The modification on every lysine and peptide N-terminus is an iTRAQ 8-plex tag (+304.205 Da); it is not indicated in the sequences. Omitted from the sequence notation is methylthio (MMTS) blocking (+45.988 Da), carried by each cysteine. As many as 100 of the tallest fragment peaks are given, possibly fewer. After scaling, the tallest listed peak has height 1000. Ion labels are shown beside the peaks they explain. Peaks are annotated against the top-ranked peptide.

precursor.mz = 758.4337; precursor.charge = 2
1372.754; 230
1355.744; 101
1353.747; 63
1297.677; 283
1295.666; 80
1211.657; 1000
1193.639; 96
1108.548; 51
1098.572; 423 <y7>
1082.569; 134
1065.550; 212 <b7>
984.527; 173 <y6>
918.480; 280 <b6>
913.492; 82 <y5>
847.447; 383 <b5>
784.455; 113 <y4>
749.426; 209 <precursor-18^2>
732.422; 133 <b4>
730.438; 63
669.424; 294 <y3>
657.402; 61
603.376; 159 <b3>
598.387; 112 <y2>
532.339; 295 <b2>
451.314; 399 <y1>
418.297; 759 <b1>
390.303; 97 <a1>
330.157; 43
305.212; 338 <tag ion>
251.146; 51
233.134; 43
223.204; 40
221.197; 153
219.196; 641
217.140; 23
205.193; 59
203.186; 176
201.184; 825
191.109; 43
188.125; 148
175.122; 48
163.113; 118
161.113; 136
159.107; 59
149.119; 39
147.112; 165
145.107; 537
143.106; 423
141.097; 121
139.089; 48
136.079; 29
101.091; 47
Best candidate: INAEDAFK (prob. 99%)
Modified residues: only the fixed ones
Molecular formula: C54[13C]14H110N16[15N]2O20
Explained intensity: 42%
Bonds covered: 7 of 7
Residues the ladder does not order: none

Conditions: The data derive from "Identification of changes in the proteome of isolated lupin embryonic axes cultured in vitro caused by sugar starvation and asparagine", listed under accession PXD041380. Species listed for the study: Lupinus albus and Lupinus mutabilis. Experimental condition: material: embryonic axes; time: 96 h in vitro culture; medium: Heller medium. Digestion was done with trypsin. For these measurements the instrument was Q Exactive.